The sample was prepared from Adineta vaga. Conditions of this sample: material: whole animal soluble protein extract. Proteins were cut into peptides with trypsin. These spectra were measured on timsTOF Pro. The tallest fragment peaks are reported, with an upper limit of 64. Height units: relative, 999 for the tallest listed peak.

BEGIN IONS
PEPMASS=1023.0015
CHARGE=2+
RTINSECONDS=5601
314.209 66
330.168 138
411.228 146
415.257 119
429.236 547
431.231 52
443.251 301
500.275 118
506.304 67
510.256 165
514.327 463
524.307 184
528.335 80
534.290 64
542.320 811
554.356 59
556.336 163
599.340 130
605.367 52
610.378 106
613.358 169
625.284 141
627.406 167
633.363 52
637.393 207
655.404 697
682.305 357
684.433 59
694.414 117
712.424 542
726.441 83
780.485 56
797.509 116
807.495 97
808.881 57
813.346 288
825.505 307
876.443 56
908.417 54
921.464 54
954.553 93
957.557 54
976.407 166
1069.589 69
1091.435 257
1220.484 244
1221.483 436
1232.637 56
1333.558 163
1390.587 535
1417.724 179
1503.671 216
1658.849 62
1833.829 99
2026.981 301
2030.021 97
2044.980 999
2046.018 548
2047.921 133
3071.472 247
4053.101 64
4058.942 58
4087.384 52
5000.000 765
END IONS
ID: VLTDILGIEDYMGDTDFK
Match confidence: 0.99
Chemical formula: C91H141N19O32S
Calculated mass: 2043.9711 Da
Residues the ladder does not order: V1-T3, T15-K18
Peak annotations: 510.256 y4, 625.284 y5, 682.305 y6, 813.346 y7, 976.407 y8, 1091.435 y9, 1220.484 y10, 1333.558 y11, 1390.587 y12, 1503.671 y13, 808.881 y14(2+), 314.209 b3, 429.236 b4, 542.320 b5, 655.404 b6, 712.424 b7, 825.505 b8, 954.553 b9, 1069.589 b10, 1232.637 b11, 411.228 b4-H2O, 524.307 b5-H2O, 637.393 b6-H2O, 694.414 b7-H2O, 807.495 b8-H2O, 514.327 a5, 627.406 a6, 684.433 a7, 797.509 a8, 2044.980 precursor, 330.168 internal LTD, 443.251 internal LTDI